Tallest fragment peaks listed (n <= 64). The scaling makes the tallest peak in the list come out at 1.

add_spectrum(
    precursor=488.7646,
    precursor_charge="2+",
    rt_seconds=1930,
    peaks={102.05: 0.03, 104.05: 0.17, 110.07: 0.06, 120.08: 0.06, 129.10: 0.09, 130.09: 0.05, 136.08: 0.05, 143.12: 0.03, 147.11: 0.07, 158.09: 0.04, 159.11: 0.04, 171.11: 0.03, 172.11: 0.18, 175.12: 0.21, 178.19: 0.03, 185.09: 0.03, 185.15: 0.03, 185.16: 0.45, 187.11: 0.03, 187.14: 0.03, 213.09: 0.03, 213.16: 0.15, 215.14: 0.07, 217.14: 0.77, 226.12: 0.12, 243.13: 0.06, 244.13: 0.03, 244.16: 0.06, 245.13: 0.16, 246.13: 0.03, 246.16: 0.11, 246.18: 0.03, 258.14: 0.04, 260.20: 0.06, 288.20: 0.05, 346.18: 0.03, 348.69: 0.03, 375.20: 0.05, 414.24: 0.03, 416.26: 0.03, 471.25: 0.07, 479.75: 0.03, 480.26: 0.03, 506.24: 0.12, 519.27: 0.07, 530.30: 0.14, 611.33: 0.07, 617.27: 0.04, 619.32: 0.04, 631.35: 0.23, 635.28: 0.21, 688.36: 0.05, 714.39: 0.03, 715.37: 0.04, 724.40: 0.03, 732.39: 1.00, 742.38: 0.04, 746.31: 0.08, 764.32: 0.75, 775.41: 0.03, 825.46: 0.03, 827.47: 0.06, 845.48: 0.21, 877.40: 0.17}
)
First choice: MLTTNQIR
ID confidence: very strong, 99%
Not ruled out: none
Modifications: none
Molecular formula: C40H73N13O13S
Precursor mass error: -2.6 ppm
Share of listed intensity explained: 46%
Cleavages seen: 7 of 7
Taxon: Homo sapiens
Measured neutral mass: 975.515 Da
Peak annotations: 104.05 is imm. M, 158.09 is y1-NH3+, 175.12 is y1+, 187.14 is LT-CO internal, 215.14 is LT internal, 217.14 is a2+, 245.13 is b2+, 288.20 is y2+, 346.18 is b3+, 414.24 is y7-H2O++, 416.26 is y3+, 479.75 is parent-H2O++, 480.26 is parent-NH3++, 530.30 is y4+, 631.35 is y5+, 714.39 is y6-H2O+, 715.37 is y6-NH3+, 732.39 is y6+, 827.47 is y7-H2O+, 845.48 is y7+

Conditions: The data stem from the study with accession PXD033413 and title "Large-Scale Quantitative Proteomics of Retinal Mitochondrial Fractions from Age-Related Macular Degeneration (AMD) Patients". The material is from Homo sapiens. Recorded for this sample: material: retinal pigment epithelium, organelle-enriched fraction; clinical group: early AMD (Minnesota Grading System stage 2). Proteins were cut into peptides with trypsin. Data acquired on Orbitrap Fusion Lumos.